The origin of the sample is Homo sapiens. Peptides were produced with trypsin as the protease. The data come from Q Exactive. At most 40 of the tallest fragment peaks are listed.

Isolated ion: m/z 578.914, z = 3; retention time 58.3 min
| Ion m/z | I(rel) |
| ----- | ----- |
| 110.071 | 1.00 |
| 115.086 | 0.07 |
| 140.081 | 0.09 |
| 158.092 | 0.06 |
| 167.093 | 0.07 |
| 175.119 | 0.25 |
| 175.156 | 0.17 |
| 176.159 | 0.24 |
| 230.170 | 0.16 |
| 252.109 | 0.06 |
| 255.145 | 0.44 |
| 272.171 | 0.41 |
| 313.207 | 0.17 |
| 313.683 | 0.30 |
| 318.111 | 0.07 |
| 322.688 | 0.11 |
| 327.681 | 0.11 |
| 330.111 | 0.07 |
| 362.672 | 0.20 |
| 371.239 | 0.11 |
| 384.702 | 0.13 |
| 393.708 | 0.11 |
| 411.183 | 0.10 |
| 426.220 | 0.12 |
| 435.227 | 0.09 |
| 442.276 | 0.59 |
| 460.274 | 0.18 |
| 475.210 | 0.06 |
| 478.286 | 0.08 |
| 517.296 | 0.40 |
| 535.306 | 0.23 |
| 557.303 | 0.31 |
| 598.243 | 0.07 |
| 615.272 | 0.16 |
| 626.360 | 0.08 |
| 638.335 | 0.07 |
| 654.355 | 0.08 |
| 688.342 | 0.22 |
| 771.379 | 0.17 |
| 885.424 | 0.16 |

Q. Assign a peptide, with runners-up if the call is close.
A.
- [+229.1629]-T[+79.9663]FGHNT[+79.9663]MDAVPR | secure

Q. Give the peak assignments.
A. 110.07 -> Imm-H, 158.09 -> y1-17, 175.12 -> y1, 230.17 -> whole tag, 252.11 -> internal HN, 255.15 -> y2-17, 272.17 -> y2, 318.11 -> internal MDA, 327.68 -> b4-98^2+, 371.24 -> y3, 384.70 -> b5-98^2+, 411.18 -> b1, 442.28 -> y4, 460.27 -> b2-98, 475.21 -> b6-98^2+, 517.30 -> b3-98, 557.30 -> y5, 598.24 -> b8-98^2+, 615.27 -> b3, 654.36 -> b4-98, 688.34 -> y6, 771.38 -> y7-98, 885.42 -> y8-98

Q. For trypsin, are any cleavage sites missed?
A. No missed cleavages.

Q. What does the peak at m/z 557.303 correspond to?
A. The peak at m/z 557.303 is y5: the last 5 residues (DAVPR), charge 1+.

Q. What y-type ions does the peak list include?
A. y1, y2, y3, y4, y5 and y6.